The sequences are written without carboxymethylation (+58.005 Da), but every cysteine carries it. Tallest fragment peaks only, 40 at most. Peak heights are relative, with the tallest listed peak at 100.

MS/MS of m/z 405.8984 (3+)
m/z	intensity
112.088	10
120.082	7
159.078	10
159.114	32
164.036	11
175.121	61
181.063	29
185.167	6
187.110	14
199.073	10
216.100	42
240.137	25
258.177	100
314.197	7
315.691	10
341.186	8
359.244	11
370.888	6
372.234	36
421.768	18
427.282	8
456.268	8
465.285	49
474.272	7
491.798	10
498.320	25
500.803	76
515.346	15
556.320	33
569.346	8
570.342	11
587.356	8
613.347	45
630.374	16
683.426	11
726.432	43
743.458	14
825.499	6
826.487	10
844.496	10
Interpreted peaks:
y1 +R: 175.121
y4 +AIR: 515.346
y4^2: 258.177
y5 +D: 630.374
y5^2: 315.691
y6 +L: 743.458
y6^2: 372.234
y7^2 +V: 421.768
y8^2 +S: 465.285
y9^2 +A: 500.803
b2 +SQ: 216.100
y2-17: 314.197
y3-17: 427.282
y4-17: 498.320
y5-17: 613.347
y6-17: 726.432
y7-17: 825.499
y9-18^2: 491.798
y10-17^2: 556.320
b2-17: 199.073
internal AS: 159.078
internal SV-28: 159.114
internal SV: 187.110
immonium R-17: 112.088
Possible peptides: {"SQASVLDAIRR": "secure, 99%"}
Formula: C50H90N18O17; Precursor mass error: +0.2 ppm; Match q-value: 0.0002; Neutral mass: 1214.673 Da

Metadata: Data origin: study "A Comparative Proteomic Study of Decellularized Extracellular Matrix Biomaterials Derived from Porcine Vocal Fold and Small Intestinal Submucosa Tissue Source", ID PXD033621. The biological source of the sample is Sus scrofa. Sample details: material: small intestinal submucosa; treatment: decellularized (commercial). Peptides were produced with trypsin as the protease. MS/MS acquired on Orbitrap Fusion.